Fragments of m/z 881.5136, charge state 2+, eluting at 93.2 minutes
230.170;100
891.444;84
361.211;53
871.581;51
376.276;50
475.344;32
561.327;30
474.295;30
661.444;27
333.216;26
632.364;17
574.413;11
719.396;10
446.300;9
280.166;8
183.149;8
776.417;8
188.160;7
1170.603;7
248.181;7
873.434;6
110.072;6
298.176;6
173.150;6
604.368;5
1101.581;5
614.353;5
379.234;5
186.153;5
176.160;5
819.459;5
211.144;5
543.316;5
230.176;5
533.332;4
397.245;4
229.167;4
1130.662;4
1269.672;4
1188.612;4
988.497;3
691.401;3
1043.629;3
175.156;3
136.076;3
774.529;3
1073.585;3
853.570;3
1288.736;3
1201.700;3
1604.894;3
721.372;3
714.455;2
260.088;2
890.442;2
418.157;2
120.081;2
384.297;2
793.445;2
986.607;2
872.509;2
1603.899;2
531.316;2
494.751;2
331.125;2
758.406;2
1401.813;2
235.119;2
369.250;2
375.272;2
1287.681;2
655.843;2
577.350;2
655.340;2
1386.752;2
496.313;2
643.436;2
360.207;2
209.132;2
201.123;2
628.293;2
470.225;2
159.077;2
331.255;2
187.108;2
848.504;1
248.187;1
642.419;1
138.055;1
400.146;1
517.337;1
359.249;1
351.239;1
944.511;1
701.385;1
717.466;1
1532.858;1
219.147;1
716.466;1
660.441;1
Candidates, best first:
1) [TMT6plex]-MLSASGDPISVVK[TMT6plex]	99%
Molecular formula: C72[13C]8H138N16[15N]2O23S
Theoretical neutral mass: 1761.0112 Da
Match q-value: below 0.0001
Protein: Microsomal triglyceride transfer protein large subunit (MTTP, P55157)
Position in protein: 717-729
Taxon: Homo sapiens
Residues the ladder does not order: none
Explained peaks: {"376.276": "y1", "475.344": "y2", "574.413": "y3", "661.444": "y4", "774.529": "y5", "871.581": "y6", "986.607": "y7", "1043.629": "y8", "1130.662": "y9", "1201.700": "y10", "1288.736": "y11", "1401.813": "y12", "361.211": "b1", "474.295": "b2", "561.327": "b3", "632.364": "b4", "719.396": "b5", "776.417": "b6", "891.444": "b7", "988.497": "b8", "1101.581": "b9", "1188.612": "b10", "1287.681": "b11", "1386.752": "b12", "359.249": "y1-NH3", "643.436": "y4-H2O", "853.570": "y6-H2O", "543.316": "b3-H2O", "614.353": "b4-H2O", "701.385": "b5-H2O", "758.406": "b6-H2O", "873.434": "b7-H2O", "1170.603": "b10-H2O", "1269.672": "b11-H2O", "333.216": "a1", "446.300": "a2", "533.332": "a3", "604.368": "a4", "691.401": "a5", "1073.585": "a9", "872.509": "p-H2O++", "159.077": "internal SA", "183.149": "internal PI-CO", "187.108": "internal SV", "201.123": "internal LS", "211.144": "internal PI", "260.088": "internal SGD", "280.166": "internal PIS-H2O", "298.176": "internal PIS", "331.125": "internal ASGD", "397.245": "internal PISV", "496.313": "internal PISVV", "230.170": "tag ion"}

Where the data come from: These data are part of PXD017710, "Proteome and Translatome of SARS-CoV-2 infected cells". The sample derives from Homo sapiens. Experimental condition: run type: fraction series; material: cells; fraction: 6. Digestion enzyme: trypsin. Recorded with HCD fragmentation (instrument: Q Exactive HF).